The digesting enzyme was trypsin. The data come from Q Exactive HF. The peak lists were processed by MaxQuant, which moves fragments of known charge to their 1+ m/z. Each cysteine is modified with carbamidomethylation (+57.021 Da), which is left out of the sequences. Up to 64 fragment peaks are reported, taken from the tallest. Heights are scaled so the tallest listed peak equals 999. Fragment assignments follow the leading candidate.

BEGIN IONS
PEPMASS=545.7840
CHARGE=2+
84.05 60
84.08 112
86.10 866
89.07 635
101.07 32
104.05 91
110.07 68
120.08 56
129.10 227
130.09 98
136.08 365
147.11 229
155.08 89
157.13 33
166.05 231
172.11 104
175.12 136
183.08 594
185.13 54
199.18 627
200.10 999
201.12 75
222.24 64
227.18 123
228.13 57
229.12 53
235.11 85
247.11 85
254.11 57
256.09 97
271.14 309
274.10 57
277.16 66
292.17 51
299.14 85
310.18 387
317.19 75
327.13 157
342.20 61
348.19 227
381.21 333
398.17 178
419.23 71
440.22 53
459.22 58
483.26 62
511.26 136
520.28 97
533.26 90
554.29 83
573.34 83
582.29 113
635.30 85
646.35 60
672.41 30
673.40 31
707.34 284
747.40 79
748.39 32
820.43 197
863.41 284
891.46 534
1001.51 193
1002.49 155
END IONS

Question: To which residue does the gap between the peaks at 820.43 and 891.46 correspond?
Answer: Gap: 71.03 | Match: alanine (A) | Residue mass: 71.04

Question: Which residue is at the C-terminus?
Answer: Lysine (K)

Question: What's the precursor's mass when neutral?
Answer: The neutral mass is 1089.553 Da, from (m/z − 1.00728) × 2.

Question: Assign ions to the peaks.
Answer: 84.05 immonium Q-NH3; 84.08 immonium K-NH3; 86.10 immonium L/I; 101.07 immonium Q; 129.10 y1-H2O; 130.09 y1-NH3; 136.08 immonium Y; 147.11 y1; 157.13 int(AL-CO); 172.11 a2; 183.08 b2-NH3; 185.13 int(AL); 200.10 b2; 235.11 int(YA); 254.11 b3-NH3; 271.14 b3; 277.16 int(LY); 292.17 y2-H2O; 299.14 int(YY-CO); 310.18 y2; 327.13 int(YY); 348.19 int(ALY); 381.21 y3; 398.17 int(YYA); 440.22 int(LYY); 511.26 int(ALYY); 707.34 y5; 820.43 y6; 891.46 y7; 1002.49 y8-NH3

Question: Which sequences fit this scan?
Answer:
1. AQALYYAYK (prob. 0.99)

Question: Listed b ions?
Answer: b2 and b3.